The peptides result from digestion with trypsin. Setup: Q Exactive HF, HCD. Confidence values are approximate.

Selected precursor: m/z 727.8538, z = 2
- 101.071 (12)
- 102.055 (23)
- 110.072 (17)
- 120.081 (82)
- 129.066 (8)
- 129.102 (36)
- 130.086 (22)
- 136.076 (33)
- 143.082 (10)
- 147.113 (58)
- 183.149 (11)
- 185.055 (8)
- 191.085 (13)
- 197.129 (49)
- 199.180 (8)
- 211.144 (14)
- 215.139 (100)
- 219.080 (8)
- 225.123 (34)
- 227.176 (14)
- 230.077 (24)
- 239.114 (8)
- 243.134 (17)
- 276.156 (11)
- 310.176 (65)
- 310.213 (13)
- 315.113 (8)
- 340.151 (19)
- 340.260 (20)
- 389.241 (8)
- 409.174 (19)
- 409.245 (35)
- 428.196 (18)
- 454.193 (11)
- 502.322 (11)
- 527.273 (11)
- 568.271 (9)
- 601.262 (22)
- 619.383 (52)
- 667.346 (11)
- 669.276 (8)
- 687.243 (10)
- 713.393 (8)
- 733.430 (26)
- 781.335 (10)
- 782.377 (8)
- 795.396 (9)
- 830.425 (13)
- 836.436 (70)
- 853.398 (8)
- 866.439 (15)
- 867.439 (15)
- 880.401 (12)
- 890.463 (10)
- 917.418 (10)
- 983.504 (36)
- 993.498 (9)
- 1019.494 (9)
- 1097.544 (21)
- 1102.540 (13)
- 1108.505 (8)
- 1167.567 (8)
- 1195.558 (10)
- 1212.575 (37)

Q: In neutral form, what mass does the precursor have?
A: The neutral mass is 1453.693 Da, from (m/z − 1.00728) × 2.

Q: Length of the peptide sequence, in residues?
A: Residues: 12.

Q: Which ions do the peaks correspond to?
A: 102.055 (a1), 120.081 (Imm-F), 129.102 (y1-H2O), 130.086 (y1-NH3), 136.076 (Imm-Y), 147.113 (y1), 183.149 (internal PI-CO), 211.144 (internal PI), 215.139 (a2), 225.123 (b2-H2O), 230.077 (internal DN), 243.134 (b2), 310.176 (y2), 310.213 (internal PIV), 315.113 (internal CNP), 340.151 (b3-H2O), 409.245 (y3), 428.196 (internal CNPI), 454.193 (b4-H2O), 601.262 (b5-H2O), 619.383 (y5), 733.430 (y6), 836.436 (y7), 983.504 (y8), 1097.544 (y9), 1195.558 (y10-NH3), 1212.575 (y10)

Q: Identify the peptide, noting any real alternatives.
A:
1) ELDNFCNPIVYK, 99%

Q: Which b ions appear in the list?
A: b2.

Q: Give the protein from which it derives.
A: Heat shock 70 kDa protein 4L (Hspa4l, P48722), residues 777 to 788.

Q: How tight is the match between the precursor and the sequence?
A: The theoretical value, m/z 727.8529, yields a relative error of +1.3 ppm.